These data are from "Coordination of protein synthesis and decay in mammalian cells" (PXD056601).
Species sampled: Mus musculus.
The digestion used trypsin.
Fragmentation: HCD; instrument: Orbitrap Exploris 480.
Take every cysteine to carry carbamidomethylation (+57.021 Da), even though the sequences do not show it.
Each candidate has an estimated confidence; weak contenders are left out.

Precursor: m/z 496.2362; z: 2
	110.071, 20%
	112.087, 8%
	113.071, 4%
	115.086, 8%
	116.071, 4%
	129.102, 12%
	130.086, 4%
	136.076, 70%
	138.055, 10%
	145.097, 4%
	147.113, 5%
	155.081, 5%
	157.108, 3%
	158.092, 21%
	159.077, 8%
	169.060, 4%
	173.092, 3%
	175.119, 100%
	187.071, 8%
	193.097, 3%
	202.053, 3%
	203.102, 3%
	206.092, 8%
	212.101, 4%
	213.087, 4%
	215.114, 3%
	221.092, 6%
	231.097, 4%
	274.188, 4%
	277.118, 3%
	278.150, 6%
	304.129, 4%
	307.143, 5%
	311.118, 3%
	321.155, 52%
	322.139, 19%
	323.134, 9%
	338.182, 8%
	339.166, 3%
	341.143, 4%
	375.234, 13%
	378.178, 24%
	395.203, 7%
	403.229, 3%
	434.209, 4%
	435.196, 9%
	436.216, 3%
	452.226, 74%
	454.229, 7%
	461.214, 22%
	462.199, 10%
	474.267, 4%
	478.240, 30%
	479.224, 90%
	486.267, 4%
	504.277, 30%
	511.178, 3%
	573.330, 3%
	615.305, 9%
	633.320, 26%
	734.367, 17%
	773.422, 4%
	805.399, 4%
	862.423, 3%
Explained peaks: 175.119 y1, 274.188 y2, 375.234 y3, 504.277 y4, 633.320 y5, 734.367 y6, 805.399 y7, 862.423 y8, 187.071 b2, 157.108 y1-H2O, 158.092 y1-NH3, 486.267 y4-H2O, 615.305 y5-H2O, 169.060 b2-H2O, 341.143 b4-H2O, 159.077 a2, 112.087 imm. R-NH3
Peptide candidates:
#1 EGATEETVR (near certain)
Modified residues: none
Chemical formula: C39H66N12O18
Calculated mass: 990.4618 Da
Backbone bonds with an ion: 8 of 8
Taxon: Mus musculus
Order not shown by the fragments: none